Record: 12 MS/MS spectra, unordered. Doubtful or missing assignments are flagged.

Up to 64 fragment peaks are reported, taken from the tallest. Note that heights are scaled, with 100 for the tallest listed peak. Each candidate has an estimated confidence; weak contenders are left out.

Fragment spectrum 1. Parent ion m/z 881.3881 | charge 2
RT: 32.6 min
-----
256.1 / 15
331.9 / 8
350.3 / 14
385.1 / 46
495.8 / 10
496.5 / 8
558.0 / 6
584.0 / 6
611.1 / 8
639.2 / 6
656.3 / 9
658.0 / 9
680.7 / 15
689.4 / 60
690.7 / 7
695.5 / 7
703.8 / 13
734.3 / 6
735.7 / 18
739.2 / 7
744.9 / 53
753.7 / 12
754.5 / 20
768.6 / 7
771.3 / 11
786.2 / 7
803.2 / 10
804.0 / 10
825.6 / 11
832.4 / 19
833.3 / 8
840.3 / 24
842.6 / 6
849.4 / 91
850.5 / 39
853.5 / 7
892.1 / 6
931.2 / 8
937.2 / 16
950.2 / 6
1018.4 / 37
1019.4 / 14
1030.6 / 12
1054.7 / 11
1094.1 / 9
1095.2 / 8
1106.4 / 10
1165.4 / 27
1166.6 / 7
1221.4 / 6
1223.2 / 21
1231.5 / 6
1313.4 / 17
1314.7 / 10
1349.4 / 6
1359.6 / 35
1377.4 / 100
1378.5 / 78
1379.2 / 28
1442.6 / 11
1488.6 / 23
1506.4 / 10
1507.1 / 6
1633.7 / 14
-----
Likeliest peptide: (cam)-VVEPDM(ox)SAGFC(cam)PDHK
Certainty: more likely than not, 70%
Close rivals: anything else - less likely, 30%
Measured neutral mass: 1760.762 Da
Fragment assignments: 656.3 y5 | 1018.4 y9 | 1165.4 y10 | 1377.4 y12 | 689.4 y12++ | 1506.4 y13 | 753.7 y13++ | 256.1 b2 | 385.1 b3 | 1106.4 b10 | 639.2 y5-NH3 | 786.2 y6-NH3 | 1488.6 y13-H2O | 744.9 y13-H2O++ | 803.2 y6 or y14++ | 1019.4 y9 isotope | 1166.6 y10 isotope | 1378.5 y12 isotope

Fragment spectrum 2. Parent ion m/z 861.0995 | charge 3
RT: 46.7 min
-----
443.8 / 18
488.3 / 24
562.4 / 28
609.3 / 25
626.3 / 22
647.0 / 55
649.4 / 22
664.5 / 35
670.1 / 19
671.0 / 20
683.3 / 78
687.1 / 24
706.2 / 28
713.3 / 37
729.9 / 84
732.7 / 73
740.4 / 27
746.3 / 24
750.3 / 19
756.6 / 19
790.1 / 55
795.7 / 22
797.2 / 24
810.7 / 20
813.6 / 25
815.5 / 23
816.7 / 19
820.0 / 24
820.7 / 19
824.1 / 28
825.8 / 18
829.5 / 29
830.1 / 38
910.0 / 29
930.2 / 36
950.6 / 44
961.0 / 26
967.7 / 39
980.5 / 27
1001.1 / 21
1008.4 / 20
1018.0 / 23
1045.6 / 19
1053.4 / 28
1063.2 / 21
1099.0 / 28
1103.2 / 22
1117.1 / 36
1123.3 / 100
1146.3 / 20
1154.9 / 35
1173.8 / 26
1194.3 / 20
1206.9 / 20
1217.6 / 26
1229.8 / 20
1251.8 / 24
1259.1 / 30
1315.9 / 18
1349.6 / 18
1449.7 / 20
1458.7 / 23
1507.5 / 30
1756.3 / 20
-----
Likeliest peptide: (cam)-YAELLVSQGVVNQPEYEEEISK
Certainty: less likely, 35%
Close rivals: anything else - more likely than not, 65%
Measured neutral mass: 2580.277 Da
Fragment assignments: 1123.3 y9 | 626.3 y10++ | 683.3 y11++ | 732.7 y12++ | 810.7 y14++ | 967.7 y17++ | 647.0 b5 | 746.3 b6 | 1458.7 b13 | 729.9 b13++ | 1053.4 b18++

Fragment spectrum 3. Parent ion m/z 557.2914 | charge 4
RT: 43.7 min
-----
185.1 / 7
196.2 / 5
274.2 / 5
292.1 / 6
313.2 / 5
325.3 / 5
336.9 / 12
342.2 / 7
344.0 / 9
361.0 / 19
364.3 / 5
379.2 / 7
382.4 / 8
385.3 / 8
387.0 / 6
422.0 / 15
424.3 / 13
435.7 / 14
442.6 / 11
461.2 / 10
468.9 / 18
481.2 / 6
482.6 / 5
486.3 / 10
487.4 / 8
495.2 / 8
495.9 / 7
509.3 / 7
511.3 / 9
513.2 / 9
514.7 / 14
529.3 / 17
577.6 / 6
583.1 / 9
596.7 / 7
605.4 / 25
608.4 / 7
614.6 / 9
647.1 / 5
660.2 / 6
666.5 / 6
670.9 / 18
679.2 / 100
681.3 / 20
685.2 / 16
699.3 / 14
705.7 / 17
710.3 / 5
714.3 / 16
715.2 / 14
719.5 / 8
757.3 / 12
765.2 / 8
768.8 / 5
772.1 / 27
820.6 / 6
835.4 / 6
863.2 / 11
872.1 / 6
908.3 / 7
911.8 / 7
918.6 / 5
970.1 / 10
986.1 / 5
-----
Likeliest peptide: unknown
Measured neutral mass: 2225.136 Da

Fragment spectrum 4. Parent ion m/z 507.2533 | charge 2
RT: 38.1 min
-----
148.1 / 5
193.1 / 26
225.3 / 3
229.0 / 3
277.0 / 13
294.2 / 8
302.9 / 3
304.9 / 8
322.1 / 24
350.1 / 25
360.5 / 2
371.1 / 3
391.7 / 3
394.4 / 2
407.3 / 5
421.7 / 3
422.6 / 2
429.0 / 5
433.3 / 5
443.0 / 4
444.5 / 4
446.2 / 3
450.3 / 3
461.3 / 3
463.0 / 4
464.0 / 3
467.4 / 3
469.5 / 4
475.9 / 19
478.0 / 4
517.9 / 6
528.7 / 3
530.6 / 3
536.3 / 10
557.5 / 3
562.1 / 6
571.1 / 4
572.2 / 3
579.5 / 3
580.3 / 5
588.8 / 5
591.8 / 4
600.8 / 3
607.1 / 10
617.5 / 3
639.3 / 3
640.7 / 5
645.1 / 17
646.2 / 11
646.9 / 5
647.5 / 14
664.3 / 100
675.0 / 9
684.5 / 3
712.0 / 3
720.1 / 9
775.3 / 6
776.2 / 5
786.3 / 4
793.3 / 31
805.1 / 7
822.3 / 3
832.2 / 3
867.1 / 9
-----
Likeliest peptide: (cam)-YEQELFK
Certainty: highly likely, 85%
Close rivals: anything else - less likely, 15%
Error: +5.4 ppm | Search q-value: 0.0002 | Protein's organism: Mus musculus | Measured neutral mass: 1012.492 Da
Fragment assignments: 294.2 y2 | 407.3 y3 | 536.3 y4 | 664.3 y5 | 793.3 y6 | 350.1 b2 | 607.1 b4 | 775.3 y6-H2O | 193.1 a1 | 322.1 a2

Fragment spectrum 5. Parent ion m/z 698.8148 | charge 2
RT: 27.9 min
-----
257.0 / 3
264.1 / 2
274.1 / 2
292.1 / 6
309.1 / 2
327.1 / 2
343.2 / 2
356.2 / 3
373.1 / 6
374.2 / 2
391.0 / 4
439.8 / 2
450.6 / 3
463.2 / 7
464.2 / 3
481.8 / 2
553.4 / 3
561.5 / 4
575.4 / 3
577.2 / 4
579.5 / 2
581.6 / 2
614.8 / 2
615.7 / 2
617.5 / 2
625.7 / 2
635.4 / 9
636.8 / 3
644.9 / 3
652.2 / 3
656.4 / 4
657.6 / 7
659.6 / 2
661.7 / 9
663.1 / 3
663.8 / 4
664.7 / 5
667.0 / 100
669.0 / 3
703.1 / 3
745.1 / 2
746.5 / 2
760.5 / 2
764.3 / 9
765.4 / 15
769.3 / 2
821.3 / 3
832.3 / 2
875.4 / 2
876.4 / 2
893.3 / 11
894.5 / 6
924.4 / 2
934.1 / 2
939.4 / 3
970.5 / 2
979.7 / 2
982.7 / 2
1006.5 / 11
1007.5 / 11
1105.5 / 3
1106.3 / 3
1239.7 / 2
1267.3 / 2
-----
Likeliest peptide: (cam)-M(ox)SVIEEGDC(cam)KR
Certainty: about even, 60%
Close rivals: anything else - about even, 40%
Measured neutral mass: 1395.615 Da
Fragment assignments: 463.2 y3 | 635.4 y5 | 764.3 y6 | 893.3 y7 | 1006.5 y8 | 1105.5 y9 | 292.1 b2 | 391.0 b3 | 875.4 y7-H2O | 876.4 y7-NH3 | 274.1 b2-H2O | 373.1 b3-H2O | 894.5 y7 isotope

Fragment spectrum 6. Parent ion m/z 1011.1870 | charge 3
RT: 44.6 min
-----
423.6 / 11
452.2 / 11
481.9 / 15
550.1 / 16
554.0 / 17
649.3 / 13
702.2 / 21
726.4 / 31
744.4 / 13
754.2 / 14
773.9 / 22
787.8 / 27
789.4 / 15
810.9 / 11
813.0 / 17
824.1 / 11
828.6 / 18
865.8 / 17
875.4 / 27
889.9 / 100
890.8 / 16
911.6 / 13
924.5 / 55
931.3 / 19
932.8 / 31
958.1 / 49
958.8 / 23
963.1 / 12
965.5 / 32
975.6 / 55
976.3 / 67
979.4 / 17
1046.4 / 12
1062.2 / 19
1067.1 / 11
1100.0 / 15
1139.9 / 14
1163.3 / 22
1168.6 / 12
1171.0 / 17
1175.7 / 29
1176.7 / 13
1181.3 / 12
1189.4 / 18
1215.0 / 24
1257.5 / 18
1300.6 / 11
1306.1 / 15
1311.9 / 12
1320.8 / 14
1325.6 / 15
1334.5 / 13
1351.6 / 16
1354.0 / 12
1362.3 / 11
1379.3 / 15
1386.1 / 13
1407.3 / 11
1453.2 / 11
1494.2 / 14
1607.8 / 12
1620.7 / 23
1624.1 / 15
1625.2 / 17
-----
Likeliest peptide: LSGRDLSYSKTPEWQ(deam)VHTSIPLSC(cam)IR
Certainty: less likely, 15%
Close rivals: IELEEMGPSLDLVMRRTHLASDDLYK - less likely, 15%; anything else - more likely than not, 70%
Measured neutral mass: 3030.539 Da
Fragment assignments (first sequence): 1046.4 y9 | 963.1 y16++ | 979.4 b9 | 1620.7 b14 | 810.9 b14++ | 875.4 b15++ or b8-NH3

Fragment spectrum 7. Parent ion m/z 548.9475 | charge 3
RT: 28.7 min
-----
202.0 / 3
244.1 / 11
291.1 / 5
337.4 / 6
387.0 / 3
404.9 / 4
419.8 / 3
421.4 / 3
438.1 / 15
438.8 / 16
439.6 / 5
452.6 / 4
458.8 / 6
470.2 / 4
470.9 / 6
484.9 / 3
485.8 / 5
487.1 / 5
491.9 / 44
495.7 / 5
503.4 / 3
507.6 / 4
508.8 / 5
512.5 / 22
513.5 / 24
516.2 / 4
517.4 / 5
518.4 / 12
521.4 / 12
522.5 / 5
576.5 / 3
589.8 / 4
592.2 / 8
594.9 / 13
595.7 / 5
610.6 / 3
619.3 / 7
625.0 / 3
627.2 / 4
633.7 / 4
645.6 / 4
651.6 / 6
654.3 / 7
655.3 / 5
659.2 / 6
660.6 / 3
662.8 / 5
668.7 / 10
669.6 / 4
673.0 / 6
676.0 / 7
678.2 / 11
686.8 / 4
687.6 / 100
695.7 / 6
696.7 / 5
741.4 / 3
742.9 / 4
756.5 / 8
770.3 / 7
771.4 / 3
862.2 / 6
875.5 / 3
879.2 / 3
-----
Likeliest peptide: (cam)-DVGKVVDSDRPEGSK
Certainty: more likely than not, 65%
Close rivals: D(cam)VGKVVDSDRPEGSK - less likely, 5%; anything else - less likely, 30%
The doubt is over which residue is modified.
Measured neutral mass: 1643.821 Da
Fragment assignments (first sequence): 291.1 y3 | 517.4 y5 | 875.5 y8 | 438.1 y8++ | 594.9 y11++ | 687.6 y13++ | 491.9 y14+++ | 668.7 b12-H2O++ | 244.1 a2 | 678.2 b12++ or y13-H2O++

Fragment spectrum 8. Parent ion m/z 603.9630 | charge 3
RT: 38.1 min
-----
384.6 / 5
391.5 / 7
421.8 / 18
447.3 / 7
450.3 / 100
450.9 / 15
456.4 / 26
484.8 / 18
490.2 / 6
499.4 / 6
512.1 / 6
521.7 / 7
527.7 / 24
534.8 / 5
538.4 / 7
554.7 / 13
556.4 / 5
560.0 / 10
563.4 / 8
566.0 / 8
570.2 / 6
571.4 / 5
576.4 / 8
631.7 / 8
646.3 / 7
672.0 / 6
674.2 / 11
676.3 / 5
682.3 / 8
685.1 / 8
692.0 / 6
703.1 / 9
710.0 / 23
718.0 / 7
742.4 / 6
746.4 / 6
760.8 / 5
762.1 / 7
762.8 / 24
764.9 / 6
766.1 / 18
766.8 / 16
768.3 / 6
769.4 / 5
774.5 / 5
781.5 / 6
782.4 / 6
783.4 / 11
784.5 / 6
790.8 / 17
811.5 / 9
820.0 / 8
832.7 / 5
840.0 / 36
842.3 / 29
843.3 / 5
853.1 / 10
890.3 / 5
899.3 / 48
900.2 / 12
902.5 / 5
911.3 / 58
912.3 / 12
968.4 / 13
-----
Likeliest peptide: GGDPTKEPEPVVH(cam)YDI
Certainty: about even, 55%
Close rivals: GGDPTKEPEPVVHYD(cam)I - less likely, 10%; anything else - less likely, 35%
The doubt is over which residue is modified.
Measured neutral mass: 1808.867 Da
Fragment assignments (first sequence): 703.1 y5 | 899.3 y7 | 450.3 y7++ | 742.4 y12++ | 790.8 y13++ | 527.7 y13+++ | 566.0 y14+++ | 685.1 b7 | 911.3 b9 | 456.4 b9++ | 840.0 b15++ | 900.2 y7 isotope | 912.3 b9 isotope

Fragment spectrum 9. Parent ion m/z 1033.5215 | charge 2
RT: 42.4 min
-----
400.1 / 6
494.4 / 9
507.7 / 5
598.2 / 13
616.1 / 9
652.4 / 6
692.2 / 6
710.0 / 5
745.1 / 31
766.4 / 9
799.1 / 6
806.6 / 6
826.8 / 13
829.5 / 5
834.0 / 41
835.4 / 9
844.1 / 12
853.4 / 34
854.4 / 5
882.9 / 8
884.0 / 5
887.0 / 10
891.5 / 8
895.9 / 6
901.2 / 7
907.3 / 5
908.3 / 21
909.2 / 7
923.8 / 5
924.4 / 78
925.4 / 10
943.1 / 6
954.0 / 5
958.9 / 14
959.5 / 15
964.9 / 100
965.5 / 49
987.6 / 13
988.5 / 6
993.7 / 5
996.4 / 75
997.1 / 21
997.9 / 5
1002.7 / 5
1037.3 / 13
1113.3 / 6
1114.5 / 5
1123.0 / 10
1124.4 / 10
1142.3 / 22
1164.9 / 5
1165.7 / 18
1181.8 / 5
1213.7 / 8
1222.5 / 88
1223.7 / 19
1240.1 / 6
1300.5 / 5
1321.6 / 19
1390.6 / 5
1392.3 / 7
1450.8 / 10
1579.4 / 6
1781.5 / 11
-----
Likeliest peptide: (cam)-NIDSEEVGKIASNSATAFR
Certainty: more likely than not, 70%
Close rivals: anything else - less likely, 30%
Measured neutral mass: 2065.028 Da
Fragment assignments: 494.4 y4 | 766.4 y7 | 853.4 y8 | 924.4 y9 | 1037.3 y10 | 1165.7 y11 | 1222.5 y12 | 1321.6 y13 | 1450.8 y14 | 834.0 y16++ | 1781.5 y17 | 891.5 y17++ | 400.1 b3 | 616.1 b5 | 745.1 b6 | 844.1 b7 | 901.2 b8 | 1142.3 b10 | 1300.5 b12 | 835.4 y8-H2O | 907.3 y9-NH3 | 598.2 b5-H2O | 1124.4 b10-H2O | 1114.5 a10 | 854.4 y8 isotope | 925.4 y9 isotope

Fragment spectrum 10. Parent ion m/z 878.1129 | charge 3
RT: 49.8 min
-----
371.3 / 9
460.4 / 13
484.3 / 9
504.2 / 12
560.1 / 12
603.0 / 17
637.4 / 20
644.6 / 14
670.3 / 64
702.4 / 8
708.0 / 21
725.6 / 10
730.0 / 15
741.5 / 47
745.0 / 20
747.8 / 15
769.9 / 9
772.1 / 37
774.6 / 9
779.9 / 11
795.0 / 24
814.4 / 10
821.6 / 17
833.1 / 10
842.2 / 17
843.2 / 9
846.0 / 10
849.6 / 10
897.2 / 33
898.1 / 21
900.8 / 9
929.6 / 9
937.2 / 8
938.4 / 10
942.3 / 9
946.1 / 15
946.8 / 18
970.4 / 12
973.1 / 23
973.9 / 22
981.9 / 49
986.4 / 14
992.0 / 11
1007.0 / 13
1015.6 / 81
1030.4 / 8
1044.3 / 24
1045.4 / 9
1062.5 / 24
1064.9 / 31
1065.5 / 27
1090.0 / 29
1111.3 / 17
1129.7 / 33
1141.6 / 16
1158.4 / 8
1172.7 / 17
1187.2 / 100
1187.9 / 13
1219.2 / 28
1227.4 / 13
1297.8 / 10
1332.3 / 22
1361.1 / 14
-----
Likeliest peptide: (cam)-SDDEVDDSAVELKQFGVAPLTIAR
Certainty: more likely than not, 65%
Close rivals: SD(cam)DEVDDSAVELKQFGVAPLTIAR - less likely, 5%; anything else - less likely, 30%
The doubt is over which residue is modified.
Measured neutral mass: 2631.317 Da
Fragment assignments (first sequence): 670.3 y6 | 741.5 y7 | 371.3 y7++ | 897.2 y9 | 1044.3 y10 | 772.1 y14++ | 821.6 y15++ | 900.8 y17++ | 1015.6 y19++ | 1064.9 y20++ | 1129.7 y21++ | 1187.2 y22++ | 603.0 b5 | 833.1 b7 | 1090.0 b10 | 1219.2 b11 | 1332.3 b12 | 795.0 b14++ | 946.1 b17++ | 981.9 b18++ | 1030.4 b19++ | 898.1 y9 isotope | 1045.4 y10 isotope

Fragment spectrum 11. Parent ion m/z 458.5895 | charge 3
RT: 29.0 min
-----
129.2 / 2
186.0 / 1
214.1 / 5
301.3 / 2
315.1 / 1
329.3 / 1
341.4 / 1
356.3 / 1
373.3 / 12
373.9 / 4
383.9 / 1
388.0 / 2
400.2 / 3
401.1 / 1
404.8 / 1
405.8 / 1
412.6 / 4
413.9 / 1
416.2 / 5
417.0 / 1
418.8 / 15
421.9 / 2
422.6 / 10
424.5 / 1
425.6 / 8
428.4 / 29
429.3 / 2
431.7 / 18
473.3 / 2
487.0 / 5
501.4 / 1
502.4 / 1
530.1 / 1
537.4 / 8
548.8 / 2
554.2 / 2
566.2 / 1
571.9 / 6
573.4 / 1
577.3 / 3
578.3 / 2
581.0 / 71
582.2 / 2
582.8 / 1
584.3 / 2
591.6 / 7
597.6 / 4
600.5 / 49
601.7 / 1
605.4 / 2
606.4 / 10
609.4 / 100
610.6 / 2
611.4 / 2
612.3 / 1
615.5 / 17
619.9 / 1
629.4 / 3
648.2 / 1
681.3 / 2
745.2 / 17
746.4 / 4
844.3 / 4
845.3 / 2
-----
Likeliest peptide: (cam)-VGSTKVPM(ox)TPGVK
Certainty: more likely than not, 70%
Close rivals: (cam)-VGSTKVPMTP(ox)GVK - less likely, 10%; anything else - less likely, 20%
The doubt is over which residue is modified.
Measured neutral mass: 1372.747 Da
Fragment assignments (first sequence): 400.2 y4 | 745.2 y7 | 373.3 y7++ | 844.3 y8 | 422.6 y8++ | 487.0 y9++ | 537.4 y10++ | 581.0 y11++ | 609.4 y12++ | 214.1 b2 | 301.3 b3 | 629.4 b6 | 600.5 y12-H2O++ | 428.4 b8-H2O++ | 605.4 b12-H2O++ | 746.4 y7 isotope | 845.3 y8 isotope

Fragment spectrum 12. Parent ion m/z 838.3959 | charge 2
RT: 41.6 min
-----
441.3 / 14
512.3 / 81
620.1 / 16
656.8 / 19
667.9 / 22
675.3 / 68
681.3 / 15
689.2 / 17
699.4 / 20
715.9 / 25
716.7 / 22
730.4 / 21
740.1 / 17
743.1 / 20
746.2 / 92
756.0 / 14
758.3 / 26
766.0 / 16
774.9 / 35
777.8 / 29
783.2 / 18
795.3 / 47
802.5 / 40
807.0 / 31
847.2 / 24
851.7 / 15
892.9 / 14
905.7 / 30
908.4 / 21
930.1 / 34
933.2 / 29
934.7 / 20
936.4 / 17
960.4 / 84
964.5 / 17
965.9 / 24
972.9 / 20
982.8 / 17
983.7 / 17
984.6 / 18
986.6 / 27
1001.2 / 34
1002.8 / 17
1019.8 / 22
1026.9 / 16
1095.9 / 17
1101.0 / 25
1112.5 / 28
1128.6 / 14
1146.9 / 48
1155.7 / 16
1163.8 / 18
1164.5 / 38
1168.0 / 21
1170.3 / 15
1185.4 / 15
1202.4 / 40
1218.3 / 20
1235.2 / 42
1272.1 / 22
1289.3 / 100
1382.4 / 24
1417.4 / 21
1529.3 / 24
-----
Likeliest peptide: (cam)-NSQSGNALTAYAM(ox)FK
Certainty: more likely than not, 70%
Close rivals: anything else - less likely, 30%
Measured neutral mass: 1674.777 Da
Fragment assignments: 512.3 y4 | 675.3 y5 | 746.2 y6 | 847.2 y7 | 960.4 y8 | 1202.4 y11 | 1289.3 y12 | 1417.4 y13 | 715.9 b7 | 930.1 b9 | 1001.2 b10 | 1164.5 b11 | 1235.2 b12 | 1382.4 b13 | 1529.3 b14 | 1185.4 y11-NH3 | 1218.3 b12-NH3

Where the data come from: The sample was sourced from Mus musculus. The study maps proteins that bind the cardiac ryanodine receptor RyR2 in mouse ventricles and asks how phosphorylation at serine 2814 changes these interactions. Wild-type ventricular lysates were pulled down with anti-RyR2 antibody, IgG isotype control or beads only. Parallel anti-RyR2 pull-downs were done from wild-type, S2814A (non-phosphorylatable) and S2814D (phosphomimetic) knock-in mice. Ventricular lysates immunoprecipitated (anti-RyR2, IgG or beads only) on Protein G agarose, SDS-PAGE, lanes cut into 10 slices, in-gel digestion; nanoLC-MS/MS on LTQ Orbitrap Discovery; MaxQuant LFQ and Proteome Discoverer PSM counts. Experimental condition: material: heart ventricle lysate. Proteins were proteolysed with trypsin. Spectra were recorded on LTQ Orbitrap Discovery using CID fragmentation. Fragments were measured at unit resolution, so match them within 0.5 m/z.